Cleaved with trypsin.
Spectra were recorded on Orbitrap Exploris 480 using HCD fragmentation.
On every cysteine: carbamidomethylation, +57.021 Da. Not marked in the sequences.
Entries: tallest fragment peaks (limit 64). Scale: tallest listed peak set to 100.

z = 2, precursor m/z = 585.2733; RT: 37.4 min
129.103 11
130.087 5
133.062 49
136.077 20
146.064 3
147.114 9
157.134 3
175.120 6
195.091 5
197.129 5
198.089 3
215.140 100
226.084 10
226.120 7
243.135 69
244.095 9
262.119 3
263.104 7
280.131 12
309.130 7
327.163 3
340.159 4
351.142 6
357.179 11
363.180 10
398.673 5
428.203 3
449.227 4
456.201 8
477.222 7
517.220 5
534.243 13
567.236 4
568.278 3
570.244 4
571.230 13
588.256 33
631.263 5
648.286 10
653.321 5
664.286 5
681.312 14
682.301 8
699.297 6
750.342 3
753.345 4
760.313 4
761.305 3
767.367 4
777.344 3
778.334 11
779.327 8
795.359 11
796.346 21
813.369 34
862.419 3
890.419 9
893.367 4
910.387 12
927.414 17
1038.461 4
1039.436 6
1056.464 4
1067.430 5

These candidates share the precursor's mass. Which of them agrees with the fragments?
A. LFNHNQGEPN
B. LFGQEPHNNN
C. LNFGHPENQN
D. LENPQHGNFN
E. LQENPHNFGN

D = LENPQHGNFN.

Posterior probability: 0.99
Fragment assignments: 133.06 = y1 | 280.13 = y2 | 588.26 = y5 | 813.37 = y7 | 927.41 = y8 | 1056.46 = y9 | 243.14 = b2 | 357.18 = b3 | 890.42 = b8 | 262.12 = y2-18 | 263.10 = y2-17 | 571.23 = y5-17 | 796.35 = y7-17 | 398.67 = y7-17^2 | 910.39 = y8-17 | 1039.44 = y9-17 | 215.14 = a2 | 862.42 = a8 | 226.08 = internal EN-18 | 226.12 = internal PQ | 244.10 = internal EN | 309.13 = internal HGN | 363.18 = internal PQH | 456.20 = internal HGNF | 477.22 = internal NPQH | 534.24 = internal PQHGN | 681.31 = internal PQHGNF